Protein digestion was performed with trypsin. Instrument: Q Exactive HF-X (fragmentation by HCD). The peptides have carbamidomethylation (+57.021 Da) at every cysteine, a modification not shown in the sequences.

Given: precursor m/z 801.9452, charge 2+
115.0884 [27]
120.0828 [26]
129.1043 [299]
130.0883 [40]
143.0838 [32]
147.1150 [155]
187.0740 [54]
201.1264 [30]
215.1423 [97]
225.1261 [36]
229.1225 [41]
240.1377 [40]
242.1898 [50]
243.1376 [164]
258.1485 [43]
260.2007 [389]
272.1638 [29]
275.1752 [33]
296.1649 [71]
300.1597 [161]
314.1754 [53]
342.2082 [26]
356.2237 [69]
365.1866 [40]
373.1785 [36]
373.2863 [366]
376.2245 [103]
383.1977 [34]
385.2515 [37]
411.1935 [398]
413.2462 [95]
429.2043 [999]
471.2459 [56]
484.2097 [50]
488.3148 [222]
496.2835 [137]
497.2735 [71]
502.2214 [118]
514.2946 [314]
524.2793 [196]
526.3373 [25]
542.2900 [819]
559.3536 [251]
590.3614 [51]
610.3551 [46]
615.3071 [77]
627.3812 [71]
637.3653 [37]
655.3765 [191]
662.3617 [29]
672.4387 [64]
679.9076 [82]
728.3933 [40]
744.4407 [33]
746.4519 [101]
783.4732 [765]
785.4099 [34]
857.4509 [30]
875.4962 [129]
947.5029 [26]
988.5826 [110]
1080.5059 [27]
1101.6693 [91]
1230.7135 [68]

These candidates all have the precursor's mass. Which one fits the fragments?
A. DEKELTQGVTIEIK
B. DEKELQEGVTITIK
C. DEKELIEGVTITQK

(C)

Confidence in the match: 99%
Interpreted peaks: 129.1043 [y1-H2O]; 130.0883 [y1-NH3]; 147.1150 [y1]; 258.1485 [y2-NH3]; 275.1752 [y2]; 373.1785 [b3]; 376.2245 [y3]; 484.2097 [b4-H2O]; 502.2214 [b4]; 590.3614 [y5]; 615.3071 [b5]; 679.9076 [y12²⁺]; 728.3933 [b6]; 746.4519 [y7]; 875.4962 [y8]; 988.5826 [y9]; 1101.6693 [y10]; 1230.7135 [y11]